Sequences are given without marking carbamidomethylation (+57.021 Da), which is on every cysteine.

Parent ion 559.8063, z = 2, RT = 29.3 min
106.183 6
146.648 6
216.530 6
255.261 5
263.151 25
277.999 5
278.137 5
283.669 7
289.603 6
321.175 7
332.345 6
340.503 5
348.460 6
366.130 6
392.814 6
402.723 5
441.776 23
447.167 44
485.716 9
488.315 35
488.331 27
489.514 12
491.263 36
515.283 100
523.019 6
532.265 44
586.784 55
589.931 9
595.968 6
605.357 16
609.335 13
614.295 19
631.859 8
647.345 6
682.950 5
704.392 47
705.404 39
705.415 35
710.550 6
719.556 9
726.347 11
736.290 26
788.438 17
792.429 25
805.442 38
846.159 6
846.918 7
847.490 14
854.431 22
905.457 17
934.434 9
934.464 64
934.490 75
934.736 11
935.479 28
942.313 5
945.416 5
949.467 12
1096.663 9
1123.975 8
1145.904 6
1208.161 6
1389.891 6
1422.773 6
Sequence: AIETTDIISR
Match confidence: probable, 90%
Error: +0.1 ppm; Intensity explained: 26%; Source protein: Serine/threonine-protein phosphatase PGAM5, mitochondrial (PGAM5, Q96HS1); Residues: 153-162; Species: Homo sapiens; Neutral mass: 1117.598 Da; Residues the ladder does not order: A1-I2, T5-D6, I7-R10
Ion assignments: y4 = 488.32, y9-H2O 2+ = 515.28, y6 = 704.39, y7 = 805.44, y8 = 934.49

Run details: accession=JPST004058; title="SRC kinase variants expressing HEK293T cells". Sample source (organism): Homo sapiens. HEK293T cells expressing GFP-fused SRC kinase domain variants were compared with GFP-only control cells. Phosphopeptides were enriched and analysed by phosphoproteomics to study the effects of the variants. Recorded for this sample: strain: HEK293T; material: cell lysate; extract: TiO2 phosphopeptide enrichment. The enzyme used for digestion was trypsin.